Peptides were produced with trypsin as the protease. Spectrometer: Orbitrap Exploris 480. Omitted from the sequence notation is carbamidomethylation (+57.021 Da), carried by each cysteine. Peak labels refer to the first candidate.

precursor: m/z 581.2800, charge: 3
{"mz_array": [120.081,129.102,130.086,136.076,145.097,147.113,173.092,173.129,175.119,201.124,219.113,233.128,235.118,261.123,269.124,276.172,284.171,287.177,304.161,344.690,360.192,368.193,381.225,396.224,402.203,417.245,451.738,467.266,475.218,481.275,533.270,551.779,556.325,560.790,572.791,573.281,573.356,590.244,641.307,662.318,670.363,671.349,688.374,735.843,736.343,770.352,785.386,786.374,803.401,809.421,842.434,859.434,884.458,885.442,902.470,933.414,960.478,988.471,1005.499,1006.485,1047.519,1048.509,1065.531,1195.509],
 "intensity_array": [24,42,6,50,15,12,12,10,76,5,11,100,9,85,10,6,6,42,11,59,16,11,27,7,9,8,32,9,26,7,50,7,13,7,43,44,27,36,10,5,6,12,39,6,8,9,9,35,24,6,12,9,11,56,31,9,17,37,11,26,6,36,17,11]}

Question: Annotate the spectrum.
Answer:
147.11,y1
284.17,y2
381.23,y3
641.31,y5
770.35,y6
933.41,y7
1195.51,y9
735.84,y11++
173.09,b2
809.42,b7
129.10,y1-H2O
130.09,y1-NH3
145.10,a2
120.08,imm F
136.08,imm Y
736.34,y11++ iso1

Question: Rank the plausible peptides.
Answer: ATVFKDFYEMEPHK
Estimated confidence: firm, 99%

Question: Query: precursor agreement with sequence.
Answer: The m/z calculates to 581.2800, so the error is 0.0 ppm.